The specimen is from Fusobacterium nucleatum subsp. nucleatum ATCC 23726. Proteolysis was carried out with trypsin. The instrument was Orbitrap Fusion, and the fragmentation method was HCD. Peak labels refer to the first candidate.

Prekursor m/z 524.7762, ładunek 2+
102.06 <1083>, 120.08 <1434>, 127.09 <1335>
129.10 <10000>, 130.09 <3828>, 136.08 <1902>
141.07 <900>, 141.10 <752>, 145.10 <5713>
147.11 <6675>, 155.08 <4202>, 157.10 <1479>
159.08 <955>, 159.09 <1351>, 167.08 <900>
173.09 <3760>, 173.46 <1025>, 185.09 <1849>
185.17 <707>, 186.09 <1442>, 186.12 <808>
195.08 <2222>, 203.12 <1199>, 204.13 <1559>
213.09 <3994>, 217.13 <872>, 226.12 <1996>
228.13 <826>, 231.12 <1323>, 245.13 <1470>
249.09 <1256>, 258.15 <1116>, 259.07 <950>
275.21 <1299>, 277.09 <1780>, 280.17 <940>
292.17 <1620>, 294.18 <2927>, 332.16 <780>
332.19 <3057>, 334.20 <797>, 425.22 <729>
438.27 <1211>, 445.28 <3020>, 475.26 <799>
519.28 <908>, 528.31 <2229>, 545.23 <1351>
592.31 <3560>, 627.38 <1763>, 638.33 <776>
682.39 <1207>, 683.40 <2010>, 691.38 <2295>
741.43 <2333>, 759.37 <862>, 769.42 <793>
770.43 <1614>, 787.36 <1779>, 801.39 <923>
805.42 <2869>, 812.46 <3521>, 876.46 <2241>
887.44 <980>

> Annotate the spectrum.
147.11 → y1 +K
332.19 → y3 +GQ
445.28 → y4 +L
592.31 → y5 +M(+15.99)
691.38 → y6 +V
805.42 → y7 +N
876.46 → y8 +A
173.09 → b2 +AT
129.10 → y1-H2O
130.09 → y1-NH3
258.15 → y2-NH3
528.31 → y5-CH4SO
627.38 → y6-CH4SO
741.43 → y7-CH4SO
812.46 → y8-CH4SO
155.08 → b2-H2O
226.12 → b3-H2O
145.10 → a2

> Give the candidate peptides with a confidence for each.
ATANVM(+15.99)LGQK
Assignment confidence: 99%

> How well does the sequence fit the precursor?
The expected m/z is 524.7764, making the error -0.4 ppm.

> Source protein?
peptidylprolyl isomerase (HMPREF0397_0661, D5RBS6), residues 241 to 250.

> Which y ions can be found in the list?
y1, y3, y4, y5, y6, y7 and y8.

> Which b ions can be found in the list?
b2.